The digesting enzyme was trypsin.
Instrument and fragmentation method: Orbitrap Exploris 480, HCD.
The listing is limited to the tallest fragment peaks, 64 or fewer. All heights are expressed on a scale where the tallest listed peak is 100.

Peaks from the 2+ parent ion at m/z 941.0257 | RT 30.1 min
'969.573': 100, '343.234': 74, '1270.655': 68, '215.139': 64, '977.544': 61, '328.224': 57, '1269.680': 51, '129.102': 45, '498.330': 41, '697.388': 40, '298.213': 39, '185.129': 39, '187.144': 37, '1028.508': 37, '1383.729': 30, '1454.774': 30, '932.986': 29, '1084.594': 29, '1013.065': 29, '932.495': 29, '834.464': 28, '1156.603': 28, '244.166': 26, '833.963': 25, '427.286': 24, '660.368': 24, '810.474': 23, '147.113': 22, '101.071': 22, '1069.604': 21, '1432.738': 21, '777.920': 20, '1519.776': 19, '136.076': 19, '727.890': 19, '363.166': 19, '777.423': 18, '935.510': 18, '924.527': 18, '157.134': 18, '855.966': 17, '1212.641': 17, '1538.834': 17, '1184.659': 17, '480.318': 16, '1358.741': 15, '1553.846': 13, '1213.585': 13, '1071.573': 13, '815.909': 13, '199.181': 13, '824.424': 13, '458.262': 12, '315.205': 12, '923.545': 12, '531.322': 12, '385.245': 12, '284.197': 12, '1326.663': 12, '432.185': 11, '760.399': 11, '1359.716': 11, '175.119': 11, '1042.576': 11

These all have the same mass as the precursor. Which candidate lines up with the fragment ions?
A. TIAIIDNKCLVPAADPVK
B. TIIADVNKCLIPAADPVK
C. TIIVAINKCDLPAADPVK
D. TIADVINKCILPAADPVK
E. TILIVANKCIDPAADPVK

Choice C (TIIVAINKCDLPAADPVK). Count of matched b and y ions: 8 for A, 14 for B, 20 for C, 11 for D and 14 for E.

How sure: highly likely, 90%
Fragment assignments:
| m/z | ion |
|---|---|
| 343.234 | y3 |
| 1270.655 | y12 |
| 215.139 | b2 |
| 328.224 | b3 |
| 129.102 | y1-H2O |
| 498.330 | b5 |
| 697.388 | y7 |
| 185.129 | int(AI) |
| 187.144 | a2 |
| 1028.508 | y10 |
| 1383.729 | y13 |
| 1454.774 | y14 |
| 834.464 | y16^2+ isotope |
| 1156.603 | y11 |
| 833.963 | y16^2+ |
| 427.286 | b4 |
| 810.474 | y8 |
| 147.113 | y1 |
| 777.920 | y15^2+ isotope |
| 727.890 | y14^2+ |
| 777.423 | y15^2+ |
| 157.134 | int(AI-CO) |
| 1538.834 | b15 |
| 1184.659 | b11 |
| 480.318 | b5-H2O |
| 1553.846 | y15 |
| 458.262 | y4 |
| 284.197 | int(IVA) |